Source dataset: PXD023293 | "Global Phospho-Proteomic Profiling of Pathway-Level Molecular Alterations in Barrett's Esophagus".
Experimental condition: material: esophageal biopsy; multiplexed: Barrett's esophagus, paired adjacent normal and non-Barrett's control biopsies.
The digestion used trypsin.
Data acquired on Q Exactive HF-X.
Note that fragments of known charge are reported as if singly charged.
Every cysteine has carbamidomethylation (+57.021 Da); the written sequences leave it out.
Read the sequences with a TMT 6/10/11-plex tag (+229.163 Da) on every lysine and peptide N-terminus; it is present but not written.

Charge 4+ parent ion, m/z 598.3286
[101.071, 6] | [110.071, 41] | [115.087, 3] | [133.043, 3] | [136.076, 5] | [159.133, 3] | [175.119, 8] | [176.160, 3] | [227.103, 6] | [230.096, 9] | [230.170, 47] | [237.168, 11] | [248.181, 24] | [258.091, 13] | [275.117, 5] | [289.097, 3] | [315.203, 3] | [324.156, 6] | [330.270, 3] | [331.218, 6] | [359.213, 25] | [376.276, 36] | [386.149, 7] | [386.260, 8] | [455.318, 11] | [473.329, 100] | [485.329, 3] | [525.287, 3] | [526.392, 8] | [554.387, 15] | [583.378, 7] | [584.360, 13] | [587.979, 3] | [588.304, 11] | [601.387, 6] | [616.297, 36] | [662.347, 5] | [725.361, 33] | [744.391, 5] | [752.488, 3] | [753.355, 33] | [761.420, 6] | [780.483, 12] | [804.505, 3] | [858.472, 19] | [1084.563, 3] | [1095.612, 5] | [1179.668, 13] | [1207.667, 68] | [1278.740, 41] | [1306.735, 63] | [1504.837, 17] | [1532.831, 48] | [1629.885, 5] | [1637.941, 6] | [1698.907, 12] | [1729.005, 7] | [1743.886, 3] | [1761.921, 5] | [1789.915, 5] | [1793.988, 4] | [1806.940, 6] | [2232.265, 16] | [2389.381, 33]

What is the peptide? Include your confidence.
EPCHPKVPEPCQPK
ID confidence: very high

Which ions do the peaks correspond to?
imm(Q): 101.071
imm(H): 110.071
imm(C(cam)): 133.043
int. PE: 227.103
int. PC-CO: 230.096
tag ion: 230.170
y2++: 237.168
int. PC: 258.091
int. CQ: 289.097
int. PEP: 324.156
a1: 331.218
b1: 359.213
y1: 376.276
int. PCQ: 386.149
y2-H2O: 455.318
y2: 473.329
int. PKV: 554.387
y3-H2O: 583.378
y3-NH3: 584.360
a3: 588.304
y3: 601.387
b3: 616.297
a4: 725.361
y4-NH3: 744.391
b4: 753.355
y4: 761.420
int. PKVPE: 780.483
y5: 858.472
y7: 1084.563
a6: 1179.668
b6: 1207.667
a7: 1278.740
b7: 1306.735
a9: 1504.837
b9: 1532.831
b10: 1629.885
y10: 1637.941
a11: 1761.921
b11: 1789.915